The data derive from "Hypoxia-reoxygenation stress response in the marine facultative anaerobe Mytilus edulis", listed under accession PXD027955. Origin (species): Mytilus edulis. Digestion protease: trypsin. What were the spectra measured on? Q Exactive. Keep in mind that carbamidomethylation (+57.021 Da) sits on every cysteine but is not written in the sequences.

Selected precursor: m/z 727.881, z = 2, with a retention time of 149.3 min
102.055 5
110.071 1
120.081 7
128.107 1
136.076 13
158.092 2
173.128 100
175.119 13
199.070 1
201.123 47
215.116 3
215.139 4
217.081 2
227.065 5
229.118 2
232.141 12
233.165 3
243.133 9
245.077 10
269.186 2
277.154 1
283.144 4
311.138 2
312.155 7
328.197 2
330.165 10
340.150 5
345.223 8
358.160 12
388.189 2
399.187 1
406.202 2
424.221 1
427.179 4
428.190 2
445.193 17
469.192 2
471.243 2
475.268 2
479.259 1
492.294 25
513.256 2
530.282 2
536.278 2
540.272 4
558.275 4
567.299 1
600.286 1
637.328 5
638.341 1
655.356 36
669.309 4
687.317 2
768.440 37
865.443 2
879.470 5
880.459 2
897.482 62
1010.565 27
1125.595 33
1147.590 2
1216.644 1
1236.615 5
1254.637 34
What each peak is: 175.119 -> y1+; 232.141 -> y2+; 345.223 -> y3+; 492.294 -> y4+; 655.356 -> y5+; 768.440 -> y6+; 897.482 -> y7+; 1010.565 -> y8+; 1125.595 -> y9+; 1254.637 -> y10+; 201.123 -> b2+; 330.165 -> b3+; 445.193 -> b4+; 558.275 -> b5+; 687.317 -> b6+; 158.092 -> y1-NH3+; 215.116 -> y2-NH3+; 328.197 -> y3-NH3+; 475.268 -> y4-NH3+; 879.470 -> y7-H2O+; 880.459 -> y7-NH3+; 1236.615 -> y10-H2O+; 312.155 -> b3-H2O+; 427.179 -> b4-H2O+; 669.309 -> b6-H2O+; 173.128 -> a2+; 530.282 -> a5+; 215.139 -> int LE-CO; 217.081 -> int ED-CO; 227.065 -> int ED-H2O; 229.118 -> int DI; 243.133 -> int LE; 245.077 -> int ED; 277.154 -> int LY; 283.144 -> int YF-CO; 311.138 -> int YF; 340.150 -> int LED-H2O; 358.160 -> int LED; 424.221 -> int LYF; 471.243 -> int LEDI; 102.055 -> immonium E; 120.081 -> immonium F; 136.076 -> immonium Y
Ranked matches: {"SLEDIELYFLGR": "99%"}
Modifications: none; Chemical formula: C67H103N15O21; Monoisotopic mass: 1453.7453 Da; Explained intensity: 94%; Species: Mytilus edulis; Stretches of unproven order: S1-L2